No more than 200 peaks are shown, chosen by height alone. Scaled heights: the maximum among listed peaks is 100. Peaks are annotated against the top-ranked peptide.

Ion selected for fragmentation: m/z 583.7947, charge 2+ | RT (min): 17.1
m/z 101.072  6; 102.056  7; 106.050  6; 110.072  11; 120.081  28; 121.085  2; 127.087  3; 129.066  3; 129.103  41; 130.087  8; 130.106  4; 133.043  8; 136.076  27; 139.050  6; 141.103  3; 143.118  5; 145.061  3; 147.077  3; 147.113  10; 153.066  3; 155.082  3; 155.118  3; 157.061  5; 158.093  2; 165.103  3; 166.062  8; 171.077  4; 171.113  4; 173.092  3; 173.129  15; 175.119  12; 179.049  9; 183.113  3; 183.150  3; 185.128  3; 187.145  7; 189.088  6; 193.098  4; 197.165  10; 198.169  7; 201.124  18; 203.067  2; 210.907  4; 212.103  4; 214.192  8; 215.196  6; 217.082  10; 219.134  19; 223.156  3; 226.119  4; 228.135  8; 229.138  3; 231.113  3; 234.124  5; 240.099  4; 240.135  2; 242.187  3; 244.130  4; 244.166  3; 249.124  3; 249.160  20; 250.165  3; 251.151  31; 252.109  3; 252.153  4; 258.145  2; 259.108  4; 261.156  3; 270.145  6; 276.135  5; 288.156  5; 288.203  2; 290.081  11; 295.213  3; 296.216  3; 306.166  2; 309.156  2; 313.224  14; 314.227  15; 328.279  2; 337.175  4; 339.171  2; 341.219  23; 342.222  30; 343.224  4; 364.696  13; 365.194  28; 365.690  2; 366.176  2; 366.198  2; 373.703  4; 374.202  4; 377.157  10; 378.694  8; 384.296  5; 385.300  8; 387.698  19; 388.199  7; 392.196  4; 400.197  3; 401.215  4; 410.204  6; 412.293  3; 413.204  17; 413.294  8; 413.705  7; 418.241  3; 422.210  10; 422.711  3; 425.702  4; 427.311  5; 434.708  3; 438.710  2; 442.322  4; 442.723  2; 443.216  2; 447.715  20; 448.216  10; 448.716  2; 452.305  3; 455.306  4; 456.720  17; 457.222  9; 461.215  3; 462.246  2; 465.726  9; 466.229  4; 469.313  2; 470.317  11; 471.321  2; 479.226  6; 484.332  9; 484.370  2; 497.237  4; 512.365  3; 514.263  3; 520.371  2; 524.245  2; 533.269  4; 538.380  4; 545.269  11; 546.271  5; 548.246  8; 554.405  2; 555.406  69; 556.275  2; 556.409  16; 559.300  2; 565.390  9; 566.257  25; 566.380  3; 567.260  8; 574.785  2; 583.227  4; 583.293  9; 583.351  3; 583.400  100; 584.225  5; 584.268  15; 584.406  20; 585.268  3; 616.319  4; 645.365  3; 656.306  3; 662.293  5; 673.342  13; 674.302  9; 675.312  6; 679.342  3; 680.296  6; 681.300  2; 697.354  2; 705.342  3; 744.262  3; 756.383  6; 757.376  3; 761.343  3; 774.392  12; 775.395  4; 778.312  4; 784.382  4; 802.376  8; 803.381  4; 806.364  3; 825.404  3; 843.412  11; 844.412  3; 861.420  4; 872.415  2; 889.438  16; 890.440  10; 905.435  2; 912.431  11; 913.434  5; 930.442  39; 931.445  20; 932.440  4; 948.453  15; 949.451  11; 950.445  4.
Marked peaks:
106.050	y1
110.072	Imm-H
201.124	y2-H2O
212.103	internal PGG
219.134	y2
223.156	a2
251.151	b2
252.153	b2 iso1
288.156	y3-H2O
306.166	y3
309.156	internal NPP
337.175	b7²⁺
365.194	b3
366.176	internal NPPG
366.198	b3 iso1
378.694	b8-H2O²⁺
387.698	b8²⁺
388.199	b8²⁺ iso1
410.204	internal PPGGT
422.210	b9-H2O²⁺
422.711	b9-H2O²⁺ iso1
462.246	b4
465.726	b10-H2O²⁺
466.229	b10-H2O²⁺ iso1
497.237	internal PPGGTS
559.300	b5
574.785	p-H2O²⁺
616.319	b6
673.342	b7
705.342	y8
756.383	b8-H2O
774.392	b8
775.395	b8 iso1
784.382	y9-H2O
843.412	b9-H2O
844.412	b9-H2O iso1
861.420	b9
930.442	b10-H2O
931.445	b10-H2O iso1
948.453	b10
949.451	b10 iso1
Best candidate: IHNPPGGTSSLS
Estimated probability: 99%
Modified residues: none
Molecular formula: C49H79N15O18
Precursor error: +1.8 ppm
Protein: dihydropyrimidinase (LOC116307765, A0A6P8JAU8)
Location: 555-566
Termini: one end was not made by the enzyme
Stretches of unproven order: I1-H2

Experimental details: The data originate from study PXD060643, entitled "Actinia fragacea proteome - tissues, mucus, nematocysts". The sample was prepared from Actinia fragacea. The sample: extract: SDT buffer protein extract, trypsin digest. Proteins were proteolysed with trypsin. Acquisition: HCD on Q Exactive HF.